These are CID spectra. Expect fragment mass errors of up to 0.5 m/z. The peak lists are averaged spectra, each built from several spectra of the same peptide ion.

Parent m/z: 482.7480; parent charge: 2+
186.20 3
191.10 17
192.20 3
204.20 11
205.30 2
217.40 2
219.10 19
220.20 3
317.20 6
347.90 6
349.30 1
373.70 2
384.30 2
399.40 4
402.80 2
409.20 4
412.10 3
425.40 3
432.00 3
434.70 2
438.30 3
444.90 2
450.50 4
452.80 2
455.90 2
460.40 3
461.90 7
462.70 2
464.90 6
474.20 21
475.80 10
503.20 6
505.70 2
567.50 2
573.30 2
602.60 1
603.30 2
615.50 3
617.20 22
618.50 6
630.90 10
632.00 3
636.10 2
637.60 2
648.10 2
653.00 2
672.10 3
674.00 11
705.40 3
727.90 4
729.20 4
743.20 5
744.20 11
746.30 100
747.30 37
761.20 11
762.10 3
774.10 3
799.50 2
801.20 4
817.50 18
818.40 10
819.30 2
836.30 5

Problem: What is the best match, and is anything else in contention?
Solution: FAENWLGK (very high, 99%)

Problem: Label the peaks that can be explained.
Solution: 191.10 a2, 204.20 y2, 219.10 b2, 317.20 y3, 503.20 y4, 617.20 y5, 648.10 b5, 743.20 b6-H2O, 744.20 b6-NH3, 746.30 y6, 747.30 y6 isotope, 761.20 b6, 762.10 b6 isotope, 801.20 b7-NH3, 817.50 y7

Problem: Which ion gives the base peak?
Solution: At m/z 746.30 the ion is y6, which denotes the last 6 residues (ENWLGK), charge 1+.

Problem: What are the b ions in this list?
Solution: b2, b5 and b6.

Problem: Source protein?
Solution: Succinate--CoA ligase [ADP-forming] subunit beta (sucC, P0A836), residues 72 to 79.